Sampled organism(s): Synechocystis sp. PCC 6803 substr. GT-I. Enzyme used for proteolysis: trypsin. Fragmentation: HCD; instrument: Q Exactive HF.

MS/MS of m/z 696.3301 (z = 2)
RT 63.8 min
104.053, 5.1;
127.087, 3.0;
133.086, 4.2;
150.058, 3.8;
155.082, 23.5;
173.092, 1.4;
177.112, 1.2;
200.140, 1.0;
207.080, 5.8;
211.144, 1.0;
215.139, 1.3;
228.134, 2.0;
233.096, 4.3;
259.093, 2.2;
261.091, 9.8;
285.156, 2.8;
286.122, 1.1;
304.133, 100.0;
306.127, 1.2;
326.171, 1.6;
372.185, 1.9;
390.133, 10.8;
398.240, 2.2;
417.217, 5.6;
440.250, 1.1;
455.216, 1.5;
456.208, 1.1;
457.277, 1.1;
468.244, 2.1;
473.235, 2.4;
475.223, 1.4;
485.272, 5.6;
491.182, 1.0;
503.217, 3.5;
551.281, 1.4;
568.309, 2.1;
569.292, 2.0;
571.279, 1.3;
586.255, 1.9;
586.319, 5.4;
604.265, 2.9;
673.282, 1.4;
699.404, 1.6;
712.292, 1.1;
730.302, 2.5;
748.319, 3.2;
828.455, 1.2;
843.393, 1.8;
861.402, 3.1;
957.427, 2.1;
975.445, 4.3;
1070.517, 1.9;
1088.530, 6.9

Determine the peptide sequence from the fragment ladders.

Precursor m/z = 696.3301, charge = 2+, neutral mass = 1390.646 Da.

y ions in order from the C-terminus, measured from water plus a proton (19.018):
y1 150.058: +131.040 = M
y2 207.080: +57.022 = G
y3 304.133: +97.053 = P
y4 417.217: +113.084 = L/I
Last y ion to MH+: 974.44 = a gap of unknown composition

The b ions, taken from the N-terminus, build up from a proton (1.007):
b2 261.091: +260.084 = perhaps E + M (order unknown)
b3 390.133: +129.042 = E
b4 503.217: +113.084 = L/I
b5 604.265: +101.048 = T
b7 748.319: +144.054 = perhaps G + S (order unknown)
b8 861.402: +113.083 = L/I
b9 975.445: +114.043 = N
b10 1088.530: +113.085 = L/I
Between the last b ion and the whole peptide (MH+ - H2O): 285.11 = a gap of unknown composition

Putting the steps together: [260.084]ELT[144.054]LNLPGM. This is not a full sequence. L is written for L/I.

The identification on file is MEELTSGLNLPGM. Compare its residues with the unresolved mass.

ME accounts for the 260.084 gap (calc. 260.083).
SG accounts for the 144.054 gap (calc. 144.053).
Total: 1390.647 Da calculated, 1390.646 Da from the precursor.

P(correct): 0.99
Identified fragments: 304.133 y3, 155.082 int. PG, 390.133 b3, 261.091 b2, 1088.530 b10, 207.080 y2, 417.217 y4, 104.053 immonium M, 233.096 a2, 975.445 b9, 150.058 y1, 503.217 b4, 748.319 b7, 861.402 b8, 127.087 int. PG-CO, 604.265 b5, 285.156 int. GLN, 730.302 b7-H2O, 398.240 int. GLNL, 259.093 int. EE, 957.427 b9-H2O, 228.134 int. LN, 1070.517 b10-H2O, 372.185 int. SGLN, 586.255 b5-H2O, 843.393 b8-H2O, 475.223 a4, 673.282 b6-H2O, 215.139 int. LT, 286.122 y3-H2O, 200.140 int. LN-CO, 211.144 int. LP